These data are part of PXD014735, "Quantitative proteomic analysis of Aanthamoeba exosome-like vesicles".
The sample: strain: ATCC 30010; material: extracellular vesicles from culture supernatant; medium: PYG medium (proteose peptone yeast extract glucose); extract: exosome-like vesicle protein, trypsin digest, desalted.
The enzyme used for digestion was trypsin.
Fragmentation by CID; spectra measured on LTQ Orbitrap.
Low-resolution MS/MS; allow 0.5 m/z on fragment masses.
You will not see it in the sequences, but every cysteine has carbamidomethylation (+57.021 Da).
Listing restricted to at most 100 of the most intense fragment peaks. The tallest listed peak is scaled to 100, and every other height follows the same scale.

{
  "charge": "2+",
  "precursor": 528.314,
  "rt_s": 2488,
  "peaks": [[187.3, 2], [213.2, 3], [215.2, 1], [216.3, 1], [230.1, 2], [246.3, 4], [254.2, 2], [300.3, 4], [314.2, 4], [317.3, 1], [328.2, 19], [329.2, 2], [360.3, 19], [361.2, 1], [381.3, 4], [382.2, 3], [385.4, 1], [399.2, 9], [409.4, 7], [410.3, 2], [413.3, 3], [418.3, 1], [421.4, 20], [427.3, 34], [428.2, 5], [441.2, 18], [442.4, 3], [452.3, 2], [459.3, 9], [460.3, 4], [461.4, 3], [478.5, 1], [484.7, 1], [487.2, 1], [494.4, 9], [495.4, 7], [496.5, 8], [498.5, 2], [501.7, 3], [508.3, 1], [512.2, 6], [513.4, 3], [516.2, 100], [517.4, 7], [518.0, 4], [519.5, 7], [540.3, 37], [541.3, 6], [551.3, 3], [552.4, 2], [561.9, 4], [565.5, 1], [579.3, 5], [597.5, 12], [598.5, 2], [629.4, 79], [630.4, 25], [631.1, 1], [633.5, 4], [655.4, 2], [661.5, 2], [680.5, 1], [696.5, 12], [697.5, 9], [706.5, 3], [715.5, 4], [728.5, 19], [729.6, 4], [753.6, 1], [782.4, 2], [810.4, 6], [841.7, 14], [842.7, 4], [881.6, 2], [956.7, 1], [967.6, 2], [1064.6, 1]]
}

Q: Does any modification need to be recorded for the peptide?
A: None.

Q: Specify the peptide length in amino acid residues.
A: 10 residues in total.

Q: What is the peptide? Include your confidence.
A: {"VDLVLGVNAR": 0.99}

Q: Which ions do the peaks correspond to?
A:
246.3	y2
360.3	y3
459.3	y4
516.2	y5
629.4	y6
728.5	y7
841.7	y8
421.4	y8^2+
328.2	b3
427.3	b4
540.3	b5
597.5	b6
696.5	b7
810.4	b8
441.2	y4-H2O
409.4	b4-H2O
579.3	b6-H2O
300.3	a3
399.2	a4
519.5	prec-H2O^2+
361.2	y3 isotope
410.3	b4-H2O isotope
428.2	b4 isotope
442.4	y4-H2O isotope
517.4	y5 isotope
541.3	b5 isotope
598.5	b6 isotope
630.4	y6 isotope
729.6	y7 isotope
842.7	y8 isotope

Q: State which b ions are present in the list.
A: b3, b4, b5, b6, b7 and b8.

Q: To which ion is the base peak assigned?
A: The peak at m/z 516.2 belongs to y5, i.e. the last 5 residues (GVNAR), charge 1+.